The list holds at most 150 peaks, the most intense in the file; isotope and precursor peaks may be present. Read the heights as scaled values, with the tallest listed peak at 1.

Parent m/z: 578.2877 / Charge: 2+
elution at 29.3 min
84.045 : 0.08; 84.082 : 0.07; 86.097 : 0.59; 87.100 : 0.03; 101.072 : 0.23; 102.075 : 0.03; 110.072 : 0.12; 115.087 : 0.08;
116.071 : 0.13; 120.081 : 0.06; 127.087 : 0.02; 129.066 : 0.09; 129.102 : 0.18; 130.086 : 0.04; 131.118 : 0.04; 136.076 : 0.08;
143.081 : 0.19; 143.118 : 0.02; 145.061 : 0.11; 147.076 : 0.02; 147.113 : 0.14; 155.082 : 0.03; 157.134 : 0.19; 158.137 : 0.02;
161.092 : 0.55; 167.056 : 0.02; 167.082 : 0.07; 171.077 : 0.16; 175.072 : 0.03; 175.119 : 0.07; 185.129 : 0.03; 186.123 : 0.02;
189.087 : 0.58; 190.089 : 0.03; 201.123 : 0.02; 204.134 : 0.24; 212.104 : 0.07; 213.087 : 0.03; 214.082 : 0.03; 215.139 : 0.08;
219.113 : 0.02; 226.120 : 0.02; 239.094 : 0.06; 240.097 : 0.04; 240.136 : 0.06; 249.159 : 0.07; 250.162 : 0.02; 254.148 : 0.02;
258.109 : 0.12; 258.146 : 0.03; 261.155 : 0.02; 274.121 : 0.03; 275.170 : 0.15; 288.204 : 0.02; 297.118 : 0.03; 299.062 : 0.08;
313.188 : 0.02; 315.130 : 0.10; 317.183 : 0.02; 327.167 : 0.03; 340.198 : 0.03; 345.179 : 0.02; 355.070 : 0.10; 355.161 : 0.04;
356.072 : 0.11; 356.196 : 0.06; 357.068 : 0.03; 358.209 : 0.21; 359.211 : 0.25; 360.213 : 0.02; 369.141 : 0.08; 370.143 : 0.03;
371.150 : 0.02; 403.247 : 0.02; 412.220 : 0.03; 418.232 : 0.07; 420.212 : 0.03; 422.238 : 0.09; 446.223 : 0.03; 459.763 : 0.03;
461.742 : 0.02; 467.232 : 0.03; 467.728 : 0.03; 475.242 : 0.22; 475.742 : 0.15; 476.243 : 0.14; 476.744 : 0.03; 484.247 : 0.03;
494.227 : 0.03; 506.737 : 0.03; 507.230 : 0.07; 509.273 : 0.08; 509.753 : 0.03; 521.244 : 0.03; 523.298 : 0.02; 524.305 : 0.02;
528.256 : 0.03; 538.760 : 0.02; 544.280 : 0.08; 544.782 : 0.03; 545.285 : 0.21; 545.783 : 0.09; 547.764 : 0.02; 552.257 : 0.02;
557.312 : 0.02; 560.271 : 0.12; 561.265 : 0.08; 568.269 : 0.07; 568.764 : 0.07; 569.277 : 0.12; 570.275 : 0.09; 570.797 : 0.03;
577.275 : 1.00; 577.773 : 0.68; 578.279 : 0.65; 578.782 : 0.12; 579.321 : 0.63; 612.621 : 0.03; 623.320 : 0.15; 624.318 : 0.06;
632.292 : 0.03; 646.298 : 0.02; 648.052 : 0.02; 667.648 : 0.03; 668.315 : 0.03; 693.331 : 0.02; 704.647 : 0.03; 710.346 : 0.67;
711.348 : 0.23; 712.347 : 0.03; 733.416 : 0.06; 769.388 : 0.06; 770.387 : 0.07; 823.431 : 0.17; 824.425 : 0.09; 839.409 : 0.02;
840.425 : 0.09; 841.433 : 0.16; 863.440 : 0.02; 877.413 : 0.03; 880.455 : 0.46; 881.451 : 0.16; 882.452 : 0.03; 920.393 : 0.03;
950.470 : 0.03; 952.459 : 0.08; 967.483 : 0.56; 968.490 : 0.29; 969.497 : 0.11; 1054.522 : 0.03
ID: TSSGLSNSFAGK (0.99)
PTMs: none; Calculated monoisotopic mass: 1154.5568 Da; Bond coverage: 11 of 11; Taxon: Homo sapiens; Precursor neutral mass: 1154.561 Da; Order not shown by the fragments: none
Assignments:
710.346 y7
86.097 Imm-L/I
189.087 b2
967.483 y10
161.092 a2
880.455 y9
968.490 y10 iso1
204.134 y2
711.348 y7 iso1
101.072 AG-CO internal
475.242 y10-H2O(2+)
129.102 y1-H2O
823.431 y8
171.077 b2-H2O
881.451 y9 iso1
275.170 y3
475.742 y10-H2O(2+) iso1
623.320 y6
147.113 y1
476.243 y10-H2O(2+) iso2
258.109 b3-H2O
569.277 prec-H2O(2+)
145.061 SG internal
969.497 y10 iso2
315.130 b4-H2O
129.066 AG internal
422.238 y4
509.273 y5
418.232 a5
84.082 Imm-K-NH3
120.081 Imm-F
624.318 y6 iso1
130.086 y1-NH3
476.744 y10-H2O(2+) iso3
175.072 SS internal
1054.522 y11
484.247 y10(2+)
87.100 Imm-L/I iso1
258.146 y3-NH3
102.075 AG-CO internal iso1
950.470 y10-NH3
412.220 y8(2+)
446.223 b5
190.089 b2 iso1
712.347 y7 iso2
882.452 y9 iso2
201.123 LS internal
345.179 SSGL internal
147.076 SS-CO internal
219.113 FA internal
186.123 y2-H2O

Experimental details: The sample originates from Homo sapiens. Conditions of this sample: strain: U2OS; extract: His10-SUMO-2 conjugate purification (denaturing). The proteins were cleaved with trypsin. Fragmentation was carried out by HCD.